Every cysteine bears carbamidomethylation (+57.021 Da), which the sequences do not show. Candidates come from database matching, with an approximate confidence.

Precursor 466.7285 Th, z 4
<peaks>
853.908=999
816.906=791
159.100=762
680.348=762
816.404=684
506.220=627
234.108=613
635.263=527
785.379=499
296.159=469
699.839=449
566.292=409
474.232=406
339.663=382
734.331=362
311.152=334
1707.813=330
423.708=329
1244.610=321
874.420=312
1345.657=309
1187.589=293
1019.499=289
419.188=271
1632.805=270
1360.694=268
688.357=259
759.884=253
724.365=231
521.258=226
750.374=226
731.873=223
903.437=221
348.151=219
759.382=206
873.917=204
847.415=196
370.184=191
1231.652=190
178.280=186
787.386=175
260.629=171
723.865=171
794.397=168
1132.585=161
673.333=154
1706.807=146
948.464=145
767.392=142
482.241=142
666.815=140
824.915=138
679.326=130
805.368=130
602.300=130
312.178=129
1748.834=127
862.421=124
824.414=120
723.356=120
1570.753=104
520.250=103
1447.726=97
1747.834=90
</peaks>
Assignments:
* 312.18 = y2 +HR
* 159.10 = z1 +R
* 296.16 = z2 +H
* 520.25 = z4 +SH
* 260.63 = z4 2+
* 311.15 = z5 2+ +T
* 339.66 = z6 2+ +G
* 423.71 = z8 2+ +AP
* 474.23 = z9 2+ +T
* 566.29 = z11 2+ +AI
* 680.35 = z13 2+ +EV
* 723.87 = z14 2+ +S
* 759.38 = z15 2+ +A
* 816.40 = z16 2+ +N
* 873.92 = z17 2+ +D
* 234.11 = c2 +TD
* 348.15 = c3 +N
* 419.19 = c4 +A
* 506.22 = c5 +S
* 635.26 = c6 +E
* 734.33 = c7 +V
* 805.37 = c8 +A
* 1019.50 = c10 +IT
* 1187.59 = c12 +AP
* 1244.61 = c13 +G
* 1345.66 = c14 +T
* 785.38 = c16 2+ +SH
* 1706.81 = c17 +H
* 853.91 = c17 2+
* 521.26 = z4+H
* 679.33 = z6+H
* 847.42 = z8+H
* 948.46 = z9+H
* 1132.59 = z11+H
* 1231.65 = z12+H
* 1360.69 = z13+H
* 1447.73 = z14+H
* 1632.81 = z16+H
* 1747.83 = z17+H
* 724.37 = z14 2+ M+1
* 759.88 = z15 2+ M+1
* 816.91 = z16 2+ M+1
* 874.42 = z17 2+ M+1
* 1748.83 = z17+H M+1
Proposed sequence: TDNASEVAITAPGTSHHR, probability 99%
Mods: none; Error: -1.2 ppm; Intensity explained: 80%; Backbone bonds with an ion: 15 of 17; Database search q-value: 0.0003; Protein: Ankyrin repeat and sterile alpha motif domain-containing protein 1B (Anks1b, Q8BIZ1); Species: Mus musculus; Residues the ladder does not order: A11-P12, S15-H16

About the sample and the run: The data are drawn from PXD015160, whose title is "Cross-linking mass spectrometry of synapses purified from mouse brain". Organism of origin: Mus musculus. Synaptosomes cross-linked with 1 mM DSSO, urea denaturation, DTT/iodoacetamide, Lys-C and trypsin digestion, C18 desalting, SCX fractionation; C18 reversed-phase LC, Orbitrap Fusion CID-MS2-MS3-ETD-MS2. Sample details: material: hippocampal synaptosomes; treatment: DSSO cross-linking. Peptides were generated by digestion with trypsin. Fragmentation by ETD; spectra measured on LTQ Orbitrap.